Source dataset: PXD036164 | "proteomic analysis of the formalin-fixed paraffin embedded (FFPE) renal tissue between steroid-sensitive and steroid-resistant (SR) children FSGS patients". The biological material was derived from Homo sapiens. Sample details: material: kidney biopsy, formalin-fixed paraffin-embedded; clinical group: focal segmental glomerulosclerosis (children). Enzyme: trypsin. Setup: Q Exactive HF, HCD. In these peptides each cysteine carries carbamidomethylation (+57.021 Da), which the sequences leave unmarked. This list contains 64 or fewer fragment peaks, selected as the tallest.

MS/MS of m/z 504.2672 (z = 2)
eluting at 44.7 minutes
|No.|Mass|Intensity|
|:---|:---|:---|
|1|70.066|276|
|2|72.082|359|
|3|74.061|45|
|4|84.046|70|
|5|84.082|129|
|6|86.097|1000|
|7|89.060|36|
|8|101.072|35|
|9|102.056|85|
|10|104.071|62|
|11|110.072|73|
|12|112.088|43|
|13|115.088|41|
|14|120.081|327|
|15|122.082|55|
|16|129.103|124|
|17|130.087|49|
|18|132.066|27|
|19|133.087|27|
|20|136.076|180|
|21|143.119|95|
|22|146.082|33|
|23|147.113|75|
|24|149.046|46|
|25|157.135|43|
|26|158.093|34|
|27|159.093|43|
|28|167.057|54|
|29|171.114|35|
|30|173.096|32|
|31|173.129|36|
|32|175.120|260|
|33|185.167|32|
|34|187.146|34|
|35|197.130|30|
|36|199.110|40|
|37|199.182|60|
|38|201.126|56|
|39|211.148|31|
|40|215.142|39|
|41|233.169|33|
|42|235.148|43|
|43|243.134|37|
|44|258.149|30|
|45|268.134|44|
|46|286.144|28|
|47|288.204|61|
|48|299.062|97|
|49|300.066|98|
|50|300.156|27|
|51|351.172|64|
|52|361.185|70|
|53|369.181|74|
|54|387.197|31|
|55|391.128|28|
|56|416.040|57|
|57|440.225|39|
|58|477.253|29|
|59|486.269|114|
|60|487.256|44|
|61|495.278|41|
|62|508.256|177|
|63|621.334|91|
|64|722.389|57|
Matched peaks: 175.120 y1, 361.185 y3, 508.256 y4, 621.334 y5, 722.389 y6, 199.110 b2, 286.144 b3, 387.197 b4, 158.093 y1-NH3, 268.134 b3-H2O, 369.181 b4-H2O, 171.114 a2, 258.149 a3, 187.146 internal-TI-CO, 197.130 internal-TI-H2O, 215.142 internal-TI, 74.061 T immonium, 84.046 E-H2O immonium, 86.097 L/I immonium, 102.056 E immonium, 112.088 R-NH3 immonium, 120.081 F immonium
Candidates, best first:
1. [Formyl]-IGSTIFGER, probability 0.85
Mass error: +11.4 ppm
Cleavages seen: 6 of 8
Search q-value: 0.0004
Taxon: Homo sapiens
Observed mass: 1006.520 Da
Order not fixed by the main ion series: I1-G2, G7-E8